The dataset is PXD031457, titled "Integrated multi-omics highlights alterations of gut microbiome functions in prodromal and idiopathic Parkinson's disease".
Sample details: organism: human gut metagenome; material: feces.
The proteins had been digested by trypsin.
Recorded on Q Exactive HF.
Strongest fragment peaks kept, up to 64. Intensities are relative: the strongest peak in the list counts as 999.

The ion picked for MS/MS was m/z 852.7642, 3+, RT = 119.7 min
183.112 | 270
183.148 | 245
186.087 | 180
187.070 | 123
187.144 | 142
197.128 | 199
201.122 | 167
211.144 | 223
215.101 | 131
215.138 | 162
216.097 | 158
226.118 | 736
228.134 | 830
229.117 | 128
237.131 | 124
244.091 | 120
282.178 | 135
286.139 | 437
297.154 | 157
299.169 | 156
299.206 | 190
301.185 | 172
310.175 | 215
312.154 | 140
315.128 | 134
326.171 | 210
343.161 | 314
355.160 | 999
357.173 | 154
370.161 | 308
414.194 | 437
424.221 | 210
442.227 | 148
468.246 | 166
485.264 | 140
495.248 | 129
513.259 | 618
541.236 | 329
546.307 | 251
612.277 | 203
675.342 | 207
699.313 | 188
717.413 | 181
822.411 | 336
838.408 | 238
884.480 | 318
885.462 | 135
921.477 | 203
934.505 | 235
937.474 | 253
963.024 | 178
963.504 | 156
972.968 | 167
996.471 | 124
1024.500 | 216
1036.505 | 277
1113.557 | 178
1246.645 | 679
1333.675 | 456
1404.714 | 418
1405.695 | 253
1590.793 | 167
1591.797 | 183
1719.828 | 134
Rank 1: VGAVDAVPQEWASPLDVFEHVYK [almost certain]
Molecular formula: C119H174N28O35
Cleavages seen: 15 of 22
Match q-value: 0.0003
Neutral mass: 2555.271 Da
Order not shown by the fragments: V1-A3, V4-D5, P8-Q9, P14-L15, H20-V21, Y22-K23
Peak identities: b3 at 228.134, int. AVD at 286.139, y2 at 310.175, int. PLD at 326.171, int. GAVD at 343.161, int. PQE at 355.160, int. AVDA at 357.173, b5-18 at 424.221, b5 at 442.227, b6-18 at 495.248, b6 at 513.259, int. PQEW at 541.236, y4 at 546.307, int. PQEWA at 612.277, y5 at 675.342, y6 at 822.411, y7 at 921.477, y16(2+) at 972.968, y8 at 1036.505, y10 at 1246.645, y11 at 1333.675, y12 at 1404.714, y13 at 1590.793, y13 13C at 1591.797, y14 at 1719.828